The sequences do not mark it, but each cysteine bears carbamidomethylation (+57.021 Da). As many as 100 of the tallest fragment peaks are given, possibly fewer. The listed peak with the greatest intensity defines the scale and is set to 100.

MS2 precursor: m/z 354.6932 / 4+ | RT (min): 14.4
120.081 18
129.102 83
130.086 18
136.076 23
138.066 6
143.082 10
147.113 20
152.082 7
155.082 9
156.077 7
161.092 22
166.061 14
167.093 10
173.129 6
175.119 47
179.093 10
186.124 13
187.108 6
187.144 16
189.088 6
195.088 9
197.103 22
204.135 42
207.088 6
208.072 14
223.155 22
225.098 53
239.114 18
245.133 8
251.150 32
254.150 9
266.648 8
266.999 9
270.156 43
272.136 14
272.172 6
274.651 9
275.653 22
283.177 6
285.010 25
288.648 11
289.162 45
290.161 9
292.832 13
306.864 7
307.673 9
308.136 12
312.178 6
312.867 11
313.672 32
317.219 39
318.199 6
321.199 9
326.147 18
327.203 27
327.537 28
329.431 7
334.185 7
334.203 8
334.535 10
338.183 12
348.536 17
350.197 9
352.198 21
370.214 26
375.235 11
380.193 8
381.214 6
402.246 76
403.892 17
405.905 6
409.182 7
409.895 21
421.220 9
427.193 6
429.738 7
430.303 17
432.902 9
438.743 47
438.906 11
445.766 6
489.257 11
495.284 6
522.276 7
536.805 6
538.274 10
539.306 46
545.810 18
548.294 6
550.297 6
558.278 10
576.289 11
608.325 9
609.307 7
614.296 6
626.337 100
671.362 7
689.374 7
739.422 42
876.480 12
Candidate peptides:
1) TSHTLHLSHLNR (0.99)
Mods: none
Mass error: +0.5 ppm
Explained intensity: 53%
From protein: Cell cycle and apoptosis regulator protein 2 (CCAR2, Q8N163)
Residues: 169-180
Organism: Homo sapiens
Neutral mass: 1414.744 Da
Order not fixed by the main ion series: none
Peaks accounted for: 161.09 (a2); 175.12 (y1); 189.09 (b2); 197.10 (internal SH-28); 207.09 (internal SH-18); 223.16 (internal LH-28); 225.10 (internal SH); 239.11 (internal HT); 251.15 (internal LH); 270.16 (y4^2); 272.14 (y2-17); 289.16 (y2); 292.83 (y7^3); 307.67 (y10^4); 308.14 (b3-18); 313.67 (y5^2); 326.15 (b3); 329.43 (y11^4); 334.19 (internal HTL-18); 338.18 (internal HLS); 352.20 (internal HTL); 370.21 (y6^2); 402.25 (y3); 409.18 (b4-18); 409.90 (y10^3); 427.19 (b4); 429.74 (y7-18^2); 438.74 (y7^2); 438.91 (y11^3); 489.26 (internal HTLH); 495.28 (y8^2); 536.81 (y9-18^2); 539.31 (y4); 545.81 (y9^2); 608.33 (y5-18); 609.31 (y5-17); 626.34 (y5); 739.42 (y6); 876.48 (y7)

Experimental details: The sample under study is from Homo sapiens. Recorded for this sample: clinical group: histologically normal; time: adult; material: natural killer cells; extract: basic reversed-phase peptide fractionation; method: basic reversed-phase fractionation, LTQ Orbitrap Elite; fraction: 08. Peptide fragmentation: HCD.